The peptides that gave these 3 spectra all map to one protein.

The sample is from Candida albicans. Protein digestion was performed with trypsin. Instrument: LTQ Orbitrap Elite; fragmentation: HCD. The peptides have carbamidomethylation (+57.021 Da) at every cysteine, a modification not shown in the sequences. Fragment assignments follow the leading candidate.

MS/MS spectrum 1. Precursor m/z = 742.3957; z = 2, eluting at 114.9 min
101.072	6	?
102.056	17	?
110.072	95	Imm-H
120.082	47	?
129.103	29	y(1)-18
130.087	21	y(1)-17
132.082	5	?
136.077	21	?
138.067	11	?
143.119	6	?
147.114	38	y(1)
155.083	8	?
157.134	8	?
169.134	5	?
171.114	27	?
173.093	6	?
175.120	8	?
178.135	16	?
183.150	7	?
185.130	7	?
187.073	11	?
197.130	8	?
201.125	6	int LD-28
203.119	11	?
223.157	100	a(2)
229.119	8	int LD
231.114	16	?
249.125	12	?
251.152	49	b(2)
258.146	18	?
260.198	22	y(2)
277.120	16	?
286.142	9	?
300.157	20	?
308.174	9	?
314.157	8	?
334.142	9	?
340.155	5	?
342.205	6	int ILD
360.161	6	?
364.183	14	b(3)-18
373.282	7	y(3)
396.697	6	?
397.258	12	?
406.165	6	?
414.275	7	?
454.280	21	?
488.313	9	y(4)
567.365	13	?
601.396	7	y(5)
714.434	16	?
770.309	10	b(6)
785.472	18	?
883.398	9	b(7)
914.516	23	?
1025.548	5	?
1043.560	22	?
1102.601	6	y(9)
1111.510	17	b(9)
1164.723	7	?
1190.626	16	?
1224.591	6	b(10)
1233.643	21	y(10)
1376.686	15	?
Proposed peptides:
1. HIMNNCILDLLK (high)

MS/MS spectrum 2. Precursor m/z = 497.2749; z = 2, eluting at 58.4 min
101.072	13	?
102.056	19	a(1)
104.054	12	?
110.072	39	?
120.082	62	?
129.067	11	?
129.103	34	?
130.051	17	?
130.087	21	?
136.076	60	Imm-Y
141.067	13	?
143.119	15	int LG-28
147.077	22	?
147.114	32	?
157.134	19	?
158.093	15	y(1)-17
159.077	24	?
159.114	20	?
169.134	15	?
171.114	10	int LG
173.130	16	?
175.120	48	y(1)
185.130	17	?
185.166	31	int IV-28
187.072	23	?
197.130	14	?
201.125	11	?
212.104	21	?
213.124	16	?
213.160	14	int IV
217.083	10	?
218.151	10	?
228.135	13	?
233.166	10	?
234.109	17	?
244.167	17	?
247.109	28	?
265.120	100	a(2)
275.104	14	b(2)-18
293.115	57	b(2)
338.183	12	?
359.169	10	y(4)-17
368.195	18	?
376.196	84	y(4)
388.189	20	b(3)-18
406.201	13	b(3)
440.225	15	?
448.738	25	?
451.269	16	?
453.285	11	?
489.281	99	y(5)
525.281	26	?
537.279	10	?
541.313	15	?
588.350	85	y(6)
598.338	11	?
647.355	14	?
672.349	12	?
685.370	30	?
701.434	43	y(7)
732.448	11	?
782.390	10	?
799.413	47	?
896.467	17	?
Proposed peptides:
1. EYIVLGSGR (high)
Probably co-isolated: VPNSFIYR/2 at m/z 498.27, with b(2) at 197.130, y(2) at 338.183, y(3) at 451.269, y(4) at 598.338, y(5) at 685.370, y(6) at 799.413, y(7) at 896.467

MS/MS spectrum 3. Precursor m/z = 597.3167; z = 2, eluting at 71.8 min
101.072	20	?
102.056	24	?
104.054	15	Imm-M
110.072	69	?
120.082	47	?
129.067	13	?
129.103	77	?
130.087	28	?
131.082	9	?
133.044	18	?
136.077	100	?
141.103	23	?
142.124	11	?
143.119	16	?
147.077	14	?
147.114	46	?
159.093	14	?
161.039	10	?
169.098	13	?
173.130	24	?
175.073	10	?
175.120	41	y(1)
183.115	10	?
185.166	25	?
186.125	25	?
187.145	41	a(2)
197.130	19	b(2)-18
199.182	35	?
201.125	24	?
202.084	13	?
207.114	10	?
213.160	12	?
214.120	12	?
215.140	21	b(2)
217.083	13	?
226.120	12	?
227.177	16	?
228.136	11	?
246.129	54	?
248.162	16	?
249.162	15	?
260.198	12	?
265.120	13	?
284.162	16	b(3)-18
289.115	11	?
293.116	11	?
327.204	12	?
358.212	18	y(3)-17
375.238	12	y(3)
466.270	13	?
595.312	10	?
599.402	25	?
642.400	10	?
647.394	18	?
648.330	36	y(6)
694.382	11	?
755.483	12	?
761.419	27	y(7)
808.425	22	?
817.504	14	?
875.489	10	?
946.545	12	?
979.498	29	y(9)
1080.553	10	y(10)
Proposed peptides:
1. ITSMLGTDLSR (high)

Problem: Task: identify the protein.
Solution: ATP-binding cassette transporter (YOR1, A0A1D8PIM2).

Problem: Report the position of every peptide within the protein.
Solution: ITSMLGTDLSR (254-264), HIMNNCILDLLK (710-721), EYIVLGSGR (865-873).

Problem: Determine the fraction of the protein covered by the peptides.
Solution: 32 of its 1488 residues (2%).